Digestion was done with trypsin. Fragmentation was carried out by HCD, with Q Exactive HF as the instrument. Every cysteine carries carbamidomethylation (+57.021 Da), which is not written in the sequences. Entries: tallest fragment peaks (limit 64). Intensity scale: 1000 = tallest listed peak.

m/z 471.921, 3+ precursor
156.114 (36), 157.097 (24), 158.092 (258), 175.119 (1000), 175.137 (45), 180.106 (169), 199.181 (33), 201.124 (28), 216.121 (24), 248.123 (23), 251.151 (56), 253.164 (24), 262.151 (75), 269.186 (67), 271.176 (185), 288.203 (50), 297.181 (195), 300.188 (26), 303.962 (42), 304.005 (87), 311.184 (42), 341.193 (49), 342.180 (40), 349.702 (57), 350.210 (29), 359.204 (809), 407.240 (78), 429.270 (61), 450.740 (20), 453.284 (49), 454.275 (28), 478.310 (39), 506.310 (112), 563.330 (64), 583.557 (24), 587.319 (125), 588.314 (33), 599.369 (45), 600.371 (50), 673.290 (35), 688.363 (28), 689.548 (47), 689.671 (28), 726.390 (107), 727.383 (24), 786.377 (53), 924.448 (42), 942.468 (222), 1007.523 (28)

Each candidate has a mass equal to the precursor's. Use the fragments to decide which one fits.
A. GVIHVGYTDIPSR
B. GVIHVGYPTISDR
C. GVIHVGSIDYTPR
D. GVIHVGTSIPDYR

Answer: A, GVIHVGYTDIPSR. Match counts for b and y ions: 13 for A, 8 for B, 6 for C and 6 for D.

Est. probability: 0.99
Assigned peaks: 175.119 y1, 359.204 y3, 158.092 y1-NH3, 942.468 b9, 180.106 y3^2, 587.319 y5, 506.310 b5, 726.390 b7, 407.240 b4, 262.151 y2, 563.330 b6, 251.151 IH internal, 341.193 y3-H2O, 342.180 y3-NH3, 478.310 a5, 454.275 y4-H2O, 1007.523 y9, 688.363 y6, 157.097 b2